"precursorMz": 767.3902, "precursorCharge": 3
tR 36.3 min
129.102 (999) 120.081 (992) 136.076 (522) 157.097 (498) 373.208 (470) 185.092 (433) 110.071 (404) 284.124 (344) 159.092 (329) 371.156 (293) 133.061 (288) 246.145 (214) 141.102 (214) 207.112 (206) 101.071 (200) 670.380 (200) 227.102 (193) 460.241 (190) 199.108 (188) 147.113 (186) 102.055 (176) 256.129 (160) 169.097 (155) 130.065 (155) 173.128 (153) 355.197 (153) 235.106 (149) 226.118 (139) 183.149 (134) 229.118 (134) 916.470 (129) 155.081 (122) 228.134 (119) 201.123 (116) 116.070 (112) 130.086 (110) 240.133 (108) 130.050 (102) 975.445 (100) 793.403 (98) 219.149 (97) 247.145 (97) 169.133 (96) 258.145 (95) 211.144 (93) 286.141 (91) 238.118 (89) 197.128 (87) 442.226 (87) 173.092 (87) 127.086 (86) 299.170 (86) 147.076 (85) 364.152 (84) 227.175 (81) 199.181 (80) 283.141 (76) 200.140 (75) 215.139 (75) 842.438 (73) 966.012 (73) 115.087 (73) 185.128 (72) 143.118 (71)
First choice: SPADVFVQWMQRGQPLSPEK, probability 90%
Modified residues: none
Chemical formula: C103H158N28O30S
Precursor mass error: +3.0 ppm
Explained intensity: 53%
Backbone bonds with an ion: 8 of 19
Measured neutral mass: 2299.149 Da
Residues the ladder does not order: S1-P2, V5-F6, V7-Q14, P15-L16, P18-E19
Annotation: immonium Q 101.071, immonium E 102.055, immonium F 120.081, y1-H2O 129.102, y1-NH3 130.086, y1 147.113, a2 157.097, immonium W 159.092, b2 185.092, a3 228.134, b3-H2O 238.118, b3 256.129, y2-H2O 258.145, int. GQP 283.141, int. PAD 284.124, int. ADV 286.141, y3-H2O 355.197, b4 371.156, y3 373.208, y4-H2O 442.226, y4 460.241, y6 670.380, y14 2+ 842.438

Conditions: The origin of the sample is Homo sapiens. Sample details: strain: EBV-transformed B-lymphoblastoid cell line; material: cells; medium: RPMI with 10% fetal calf serum; extract: HLA-DQ bound peptides, anti-DQ affinity purification and acid elution; method: nano-LC C18, Q Exactive data-dependent acquisition, positive mode. Fragmentation technique: HCD.